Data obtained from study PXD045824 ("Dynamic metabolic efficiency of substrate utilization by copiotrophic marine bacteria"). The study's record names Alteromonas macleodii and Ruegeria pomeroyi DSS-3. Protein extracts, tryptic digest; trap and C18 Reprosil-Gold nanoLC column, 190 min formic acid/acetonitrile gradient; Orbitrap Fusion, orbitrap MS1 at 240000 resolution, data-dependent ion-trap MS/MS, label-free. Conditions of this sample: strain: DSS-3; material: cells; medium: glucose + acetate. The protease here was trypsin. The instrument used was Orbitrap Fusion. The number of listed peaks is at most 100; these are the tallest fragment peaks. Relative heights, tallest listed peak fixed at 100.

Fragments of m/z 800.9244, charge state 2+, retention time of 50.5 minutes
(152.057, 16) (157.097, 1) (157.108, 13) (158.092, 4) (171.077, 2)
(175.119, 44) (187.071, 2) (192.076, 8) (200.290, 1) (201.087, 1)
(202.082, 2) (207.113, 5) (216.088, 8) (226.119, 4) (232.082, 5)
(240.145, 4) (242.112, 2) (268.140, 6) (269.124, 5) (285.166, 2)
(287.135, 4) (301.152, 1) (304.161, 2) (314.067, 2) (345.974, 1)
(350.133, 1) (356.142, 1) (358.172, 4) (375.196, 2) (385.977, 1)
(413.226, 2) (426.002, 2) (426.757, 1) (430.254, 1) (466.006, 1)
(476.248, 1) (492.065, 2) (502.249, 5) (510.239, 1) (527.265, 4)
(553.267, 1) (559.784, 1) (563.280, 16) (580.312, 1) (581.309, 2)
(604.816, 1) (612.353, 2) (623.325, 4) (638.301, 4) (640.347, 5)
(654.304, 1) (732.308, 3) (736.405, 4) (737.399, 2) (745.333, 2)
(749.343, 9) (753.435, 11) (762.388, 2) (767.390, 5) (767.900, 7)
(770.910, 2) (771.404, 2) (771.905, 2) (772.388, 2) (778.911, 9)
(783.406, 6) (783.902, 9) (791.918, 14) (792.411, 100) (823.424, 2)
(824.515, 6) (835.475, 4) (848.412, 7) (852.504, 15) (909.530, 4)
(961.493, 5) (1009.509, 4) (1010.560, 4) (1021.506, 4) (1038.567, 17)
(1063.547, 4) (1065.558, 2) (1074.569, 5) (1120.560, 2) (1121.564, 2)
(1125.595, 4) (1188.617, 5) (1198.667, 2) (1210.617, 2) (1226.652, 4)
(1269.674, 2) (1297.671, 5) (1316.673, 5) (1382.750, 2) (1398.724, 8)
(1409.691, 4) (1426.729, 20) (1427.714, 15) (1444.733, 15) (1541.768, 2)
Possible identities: {"RQQNLLVGESTAER": 0.99}
Modifications: none; Elemental formula: C65H113N23O24; Precursor mass error: +0.9 ppm; Bonds covered: 13 of 13; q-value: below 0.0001; From protein: Cell shape-determining protein MreB (mreB, Q5LWC2); Location: 203-216
Ion assignments: {"175.119": "y1", "304.161": "y2", "375.196": "y3", "476.248": "y4", "563.280": "y5", "749.343": "y7", "848.412": "y8", "961.493": "y9", "1074.569": "y10", "1188.617": "y11", "1316.673": "y12", "1444.733": "y13", "285.166": "b2", "413.226": "b3", "527.265": "b4", "640.347": "b5", "753.435": "b6", "852.504": "b7", "426.757": "b7 2+", "909.530": "b8", "1038.567": "b9", "1125.595": "b10", "1226.652": "b11", "1297.671": "b12", "1426.729": "b13", "157.108": "y1-H2O", "158.092": "y1-NH3", "287.135": "y2-NH3", "358.172": "y3-NH3", "732.308": "y7-NH3", "1427.714": "y13-NH3", "268.140": "b2-NH3", "510.239": "b4-NH3", "623.325": "b5-NH3", "736.405": "b6-NH3", "835.475": "b7-NH3", "604.816": "b11-H2O 2+", "1409.691": "b13-NH3", "612.353": "a5", "1398.724": "a13", "791.918": "prec-H2O 2+", "792.411": "prec-NH3 2+", "157.097": "internal VG", "187.071": "internal GE", "201.087": "internal AE"}